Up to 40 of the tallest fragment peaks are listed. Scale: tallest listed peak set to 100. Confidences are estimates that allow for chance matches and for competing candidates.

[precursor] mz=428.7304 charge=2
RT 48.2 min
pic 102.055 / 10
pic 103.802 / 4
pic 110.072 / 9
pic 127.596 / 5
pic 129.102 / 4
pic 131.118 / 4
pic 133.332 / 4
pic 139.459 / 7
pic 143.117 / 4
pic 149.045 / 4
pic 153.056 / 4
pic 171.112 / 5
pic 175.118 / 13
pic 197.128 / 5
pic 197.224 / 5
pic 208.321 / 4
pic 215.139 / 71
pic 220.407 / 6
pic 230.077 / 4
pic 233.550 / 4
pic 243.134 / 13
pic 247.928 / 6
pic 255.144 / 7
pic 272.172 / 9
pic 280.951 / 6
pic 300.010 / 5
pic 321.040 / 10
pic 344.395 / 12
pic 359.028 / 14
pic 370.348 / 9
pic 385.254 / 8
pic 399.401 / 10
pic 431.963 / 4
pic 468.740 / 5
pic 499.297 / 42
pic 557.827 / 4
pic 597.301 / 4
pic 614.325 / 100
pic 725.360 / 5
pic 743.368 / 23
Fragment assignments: y5 (614.325) | a2 (215.139) | y4 (499.297) | y6 (743.368) | b2 (243.134) | y1 (175.118) | Imm-E (102.055) | y2 (272.172) | y3 (385.254) | y2-NH3 (255.144) | y6-H2O (725.360) | y5-NH3 (597.301) | int DN (230.077)
Candidate sequences:
  LEDNLPR (99%)
Precursor mass error: +1.4 ppm
Bonds covered: 6 of 6
Protein: Glycine--tRNA ligase beta subunit (glyS, P67031)
Location: 342-348
Measured neutral mass: 855.446 Da

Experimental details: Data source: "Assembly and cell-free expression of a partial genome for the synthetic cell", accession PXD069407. The sample: material: cell-free expression reaction (PURE system); time: 16 h at 37 °C; extract: tryptic digest. Enzyme: trypsin. What were the spectra measured on? Q Exactive.